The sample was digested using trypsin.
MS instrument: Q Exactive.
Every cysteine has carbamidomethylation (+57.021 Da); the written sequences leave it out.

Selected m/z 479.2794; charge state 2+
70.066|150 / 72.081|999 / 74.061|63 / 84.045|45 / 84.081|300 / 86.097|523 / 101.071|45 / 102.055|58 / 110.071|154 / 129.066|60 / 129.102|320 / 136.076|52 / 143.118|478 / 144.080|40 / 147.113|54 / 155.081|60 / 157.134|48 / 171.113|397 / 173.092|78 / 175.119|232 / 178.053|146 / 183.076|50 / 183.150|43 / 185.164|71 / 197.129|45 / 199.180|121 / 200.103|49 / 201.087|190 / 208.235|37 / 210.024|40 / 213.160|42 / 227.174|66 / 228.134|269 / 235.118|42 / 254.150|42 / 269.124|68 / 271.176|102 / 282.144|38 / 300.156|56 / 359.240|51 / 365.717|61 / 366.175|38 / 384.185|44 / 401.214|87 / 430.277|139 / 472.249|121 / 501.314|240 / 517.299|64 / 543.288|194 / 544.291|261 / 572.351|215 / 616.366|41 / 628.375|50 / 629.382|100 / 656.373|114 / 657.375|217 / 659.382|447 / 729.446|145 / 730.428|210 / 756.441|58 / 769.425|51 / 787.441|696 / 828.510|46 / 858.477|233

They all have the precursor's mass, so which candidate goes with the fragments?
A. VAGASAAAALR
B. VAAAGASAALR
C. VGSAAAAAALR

Select A (VAGASAAAALR).

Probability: 99%
Annotated peaks: imm(V) (72.08), imm(L/I) (86.10), int(AG-CO) (101.07), int(AG) (129.07), a2 (143.12), b2 (171.11), y1 (175.12), int(AGA) (200.10), b3 (228.13), y2-NH3 (271.18), y3 (359.24), y8 2+ (365.72), y4 (430.28), y5 (501.31), y6 (572.35), y7 (659.38), y9-H2O (769.43), y9 (787.44), y10 (858.48)
Further peaks fit a co-eluting peptide: EAVLAAPER, charge 2, m/z 478.26; its peaks: b2 (201.09), b3 (300.16), y3 (401.21), y4 (472.25), y5 (543.29), y6 (656.37)